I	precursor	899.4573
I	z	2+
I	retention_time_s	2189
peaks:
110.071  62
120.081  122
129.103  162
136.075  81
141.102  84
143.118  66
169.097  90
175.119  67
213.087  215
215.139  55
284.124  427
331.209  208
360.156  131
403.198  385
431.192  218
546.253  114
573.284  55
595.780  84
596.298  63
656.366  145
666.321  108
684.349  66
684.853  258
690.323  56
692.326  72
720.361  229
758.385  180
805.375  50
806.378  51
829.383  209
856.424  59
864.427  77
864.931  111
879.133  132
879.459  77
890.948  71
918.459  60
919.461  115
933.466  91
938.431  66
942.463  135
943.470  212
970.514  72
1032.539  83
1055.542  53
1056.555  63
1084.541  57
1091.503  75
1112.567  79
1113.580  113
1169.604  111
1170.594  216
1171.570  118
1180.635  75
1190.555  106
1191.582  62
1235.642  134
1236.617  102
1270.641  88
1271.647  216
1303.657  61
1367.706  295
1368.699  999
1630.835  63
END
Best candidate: APDFPTGGIIYGYDGVR
Assignment confidence: strong
Other contenders: -
Modified residues: none | Molecular formula: C83H120N20O25 | Precursor error: +14.8 ppm | Intensity explained: 37% | Bonds covered: 12 of 16 | Protein match: DNA gyrase subunit A (gyrA, F0RHG5) | Position in protein: 213-229 | Taxon: Cellulophaga lytica | Order not fixed by the main ion series: A1-P2, G12-D14, G15-V16
Identified fragments:
  120.081 F immonium
  136.075 Y immonium
  141.102 a2
  169.097 b2
  175.119 y1
  284.124 b3
  331.209 y3
  360.156 int. PDF
  403.198 a4
  431.192 b4
  666.321 y6
  684.349 y13(2+)
  829.383 y7
  856.424 b9
  942.463 y8
  1055.542 y9
  1112.567 y10
  1169.604 y11
  1171.570 b12-H2O
  1270.641 y12
  1367.706 y13

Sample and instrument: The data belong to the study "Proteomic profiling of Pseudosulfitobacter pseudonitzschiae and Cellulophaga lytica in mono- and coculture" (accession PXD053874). Organisms in this study: Cellulophaga lytica and Pseudosulfitobacter pseudonitzschiae. Conditions of this sample: material: cells from agar colonies; medium: RMAR agar (1.2% agar). The protease here was trypsin. The mass spectrometer used was Orbitrap Exploris 480, with HCD as the fragmentation method.